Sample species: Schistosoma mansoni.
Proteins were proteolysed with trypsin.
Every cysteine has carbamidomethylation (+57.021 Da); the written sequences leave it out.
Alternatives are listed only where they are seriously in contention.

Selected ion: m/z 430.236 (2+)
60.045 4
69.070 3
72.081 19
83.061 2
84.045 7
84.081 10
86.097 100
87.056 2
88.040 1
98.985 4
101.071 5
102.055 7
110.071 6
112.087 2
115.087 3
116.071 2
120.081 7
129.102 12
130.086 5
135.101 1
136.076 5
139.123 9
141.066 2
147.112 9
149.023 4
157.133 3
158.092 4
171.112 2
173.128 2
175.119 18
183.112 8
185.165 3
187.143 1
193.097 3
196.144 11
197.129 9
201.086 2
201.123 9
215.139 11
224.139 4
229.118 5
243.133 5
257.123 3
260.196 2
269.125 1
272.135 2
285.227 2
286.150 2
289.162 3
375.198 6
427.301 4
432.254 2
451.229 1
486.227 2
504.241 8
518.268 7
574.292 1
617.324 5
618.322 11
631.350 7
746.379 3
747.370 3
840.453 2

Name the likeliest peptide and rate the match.
- IDLSQQR - highly likely

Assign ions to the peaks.
Imm-S 60.045, Imm-Q-NH3 84.045, Imm-L/I 86.097, Imm-D 88.040, Imm-Q 101.071, Imm-R-NH3 112.087, y1-NH3 158.092, y1 175.119, a2 201.123, b2 229.118, y2-NH3 286.150, y4 518.268, y5 631.350, y6 746.379